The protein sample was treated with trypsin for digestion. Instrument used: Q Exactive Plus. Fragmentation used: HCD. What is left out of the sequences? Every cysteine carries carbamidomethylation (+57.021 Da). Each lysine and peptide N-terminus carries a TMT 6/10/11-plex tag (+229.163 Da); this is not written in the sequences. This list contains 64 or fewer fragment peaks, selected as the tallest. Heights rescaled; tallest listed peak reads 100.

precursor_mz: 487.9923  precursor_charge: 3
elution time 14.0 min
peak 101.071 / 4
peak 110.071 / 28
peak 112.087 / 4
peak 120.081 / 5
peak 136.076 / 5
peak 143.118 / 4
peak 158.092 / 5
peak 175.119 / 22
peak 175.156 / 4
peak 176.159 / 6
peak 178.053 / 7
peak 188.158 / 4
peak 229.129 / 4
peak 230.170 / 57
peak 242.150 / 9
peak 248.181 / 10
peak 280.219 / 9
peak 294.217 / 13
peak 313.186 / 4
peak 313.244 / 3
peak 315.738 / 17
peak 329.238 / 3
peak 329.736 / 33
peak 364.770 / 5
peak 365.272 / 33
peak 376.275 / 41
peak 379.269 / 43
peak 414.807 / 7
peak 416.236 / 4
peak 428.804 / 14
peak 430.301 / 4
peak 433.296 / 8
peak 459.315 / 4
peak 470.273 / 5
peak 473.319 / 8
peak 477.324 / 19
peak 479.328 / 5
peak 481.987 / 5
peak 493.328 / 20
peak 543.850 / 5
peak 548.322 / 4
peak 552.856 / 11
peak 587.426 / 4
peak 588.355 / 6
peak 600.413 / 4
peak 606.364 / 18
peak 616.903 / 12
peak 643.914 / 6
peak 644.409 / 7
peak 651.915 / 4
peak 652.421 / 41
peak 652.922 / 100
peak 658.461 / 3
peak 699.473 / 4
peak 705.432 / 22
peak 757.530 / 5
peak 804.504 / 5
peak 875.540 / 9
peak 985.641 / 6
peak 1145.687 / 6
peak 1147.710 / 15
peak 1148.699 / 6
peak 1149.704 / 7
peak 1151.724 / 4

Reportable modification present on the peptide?
No reportable modification.

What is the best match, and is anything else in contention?
KAVVETK (near certain)

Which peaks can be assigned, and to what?
230.17 is cleaved tag, 379.27 is b3^2, 376.28 is y1, 329.74 is b2^2, 705.43 is y4, 493.33 is b5^2, 477.32 is y2, 606.36 is y3, 428.80 is b4^2, 294.22 is b1^2, 875.54 is y6, 588.36 is y3-H2O, 985.64 is b5, 543.85 is b6^2, 757.53 is b3, 804.50 is y5, 481.99 is p-H2O^3, 587.43 is b1, 459.32 is y2-H2O, 658.46 is b2

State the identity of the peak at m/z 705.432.
Ion: y4. m/z: 705.432. Corresponds to the last 4 residues (VETK), charge 1+.